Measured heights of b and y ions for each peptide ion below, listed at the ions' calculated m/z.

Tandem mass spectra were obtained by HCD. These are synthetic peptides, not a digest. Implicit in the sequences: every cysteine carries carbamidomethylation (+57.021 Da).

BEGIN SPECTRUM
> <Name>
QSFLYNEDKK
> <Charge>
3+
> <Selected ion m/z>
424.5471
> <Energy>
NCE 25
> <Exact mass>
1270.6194
Ion m/z | height (%) | label
138.108 | 16 | y2 2+
147.113 | 10 | y1
195.621 | 3 | y3 2+
216.098 | 7 | b2
260.142 | 1 | y4 2+
275.208 | 37 | y2
317.164 | 17 | y5 2+
363.166 | 9 | b3
390.235 | 16 | y3
398.695 | 100 | y6 2+
455.237 | 70 | y7 2+
476.250 | 9 | b4
519.277 | 26 | y4
528.772 | 36 | y8 2+
563.264 | 8 | b9 2+
572.288 | 17 | y9 2+
633.320 | 58 | y5
639.314 | 2 | b5
796.384 | 34 | y6
909.468 | 6 | y7
END SPECTRUM

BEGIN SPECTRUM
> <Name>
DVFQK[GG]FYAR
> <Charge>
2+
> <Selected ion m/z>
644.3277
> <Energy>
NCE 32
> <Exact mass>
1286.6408
Ion m/z | height (%) | label
175.119 | 18 | y1
215.103 | 36 | b2
246.156 | 21 | y2
362.171 | 9 | b3
399.716 | 4 | y5 2+
409.219 | 32 | y3
463.746 | 9 | y6 2+
490.230 | 2 | b4
537.280 | 43 | y7 2+
556.288 | 78 | y4
586.814 | 2 | y8 2+
732.367 | 3 | b5
798.426 | 100 | y5
879.436 | 1 | b6
926.484 | 72 | y6
1073.553 | 72 | y7
END SPECTRUM

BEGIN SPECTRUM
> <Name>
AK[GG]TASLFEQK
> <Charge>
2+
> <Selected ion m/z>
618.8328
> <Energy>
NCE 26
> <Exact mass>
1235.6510
Ion m/z | height (%) | label
147.113 | 6 | y1
275.171 | 8 | y2
314.182 | 29 | b2
404.214 | 7 | y3
415.230 | 10 | b3
486.267 | 6 | b4
551.282 | 11 | y4
573.299 | 3 | b5
583.314 | 15 | y9 2+
664.366 | 8 | y5
686.383 | 5 | b6
751.398 | 16 | y6
822.436 | 28 | y7
833.452 | 5 | b7
923.483 | 100 | y8
962.494 | 7 | b8
1090.553 | 6 | b9
END SPECTRUM

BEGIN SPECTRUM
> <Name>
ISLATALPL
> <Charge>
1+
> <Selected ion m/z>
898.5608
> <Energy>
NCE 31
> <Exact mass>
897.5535
Ion m/z | height (%) | label
201.123 | 26 | b2
314.207 | 51 | b3
385.245 | 100 | b4
413.276 | 17 | y4
486.292 | 31 | b5
514.324 | 16 | y5
END SPECTRUM